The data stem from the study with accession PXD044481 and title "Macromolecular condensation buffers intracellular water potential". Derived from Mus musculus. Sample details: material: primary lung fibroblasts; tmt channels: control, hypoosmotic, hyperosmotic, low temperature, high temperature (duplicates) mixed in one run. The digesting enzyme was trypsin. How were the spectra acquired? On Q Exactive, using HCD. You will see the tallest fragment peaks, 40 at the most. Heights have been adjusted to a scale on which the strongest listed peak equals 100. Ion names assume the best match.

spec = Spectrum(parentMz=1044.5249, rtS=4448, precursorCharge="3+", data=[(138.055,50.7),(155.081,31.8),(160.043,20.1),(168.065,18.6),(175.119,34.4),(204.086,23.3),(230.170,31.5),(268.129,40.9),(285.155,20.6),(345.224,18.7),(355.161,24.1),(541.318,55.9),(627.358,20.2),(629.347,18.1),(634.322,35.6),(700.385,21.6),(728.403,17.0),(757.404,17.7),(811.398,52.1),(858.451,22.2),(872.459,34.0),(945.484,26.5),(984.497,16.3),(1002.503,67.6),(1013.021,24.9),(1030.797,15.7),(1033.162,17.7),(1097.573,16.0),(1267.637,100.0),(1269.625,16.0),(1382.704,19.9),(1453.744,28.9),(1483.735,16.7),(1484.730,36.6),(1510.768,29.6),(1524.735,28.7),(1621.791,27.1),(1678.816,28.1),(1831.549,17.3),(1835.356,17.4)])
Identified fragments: y1 +R at 175.12; y3 +GI at 345.22; y6 +GPQ at 627.36; y7 +T at 728.40; y9 +GS at 872.46; y11 +PQ at 1097.57; y13 +P[Oxidation]G at 1267.64; y13²⁺ at 634.32; y16 +P[Oxidation]GS at 1524.74; y17 +P at 1621.79; y17²⁺ at 811.40; y18 +G at 1678.82; b5 at 629.35; b6 +A at 700.39; b7 +G at 757.40; b8 +T at 858.45; b9 +S at 945.48; b10 +G at 1002.50; b13 +PP[Oxidation]G at 1269.63; b14 +L at 1382.70; b15 +A at 1453.74; b16 +G at 1510.77; b10-H2O at 984.50; GP internal at 155.08; GPP[Oxidation] internal at 268.13; SGPP[Oxidation] internal at 355.16; whole tag at 230.17
Shortlist: {"[TMT6plex]-GPTGSAGTSGPP[Oxidation]GLAGPP[Oxidation]GSP[Oxidation]GPQGSTGPQGIR": "moderate, 70%"}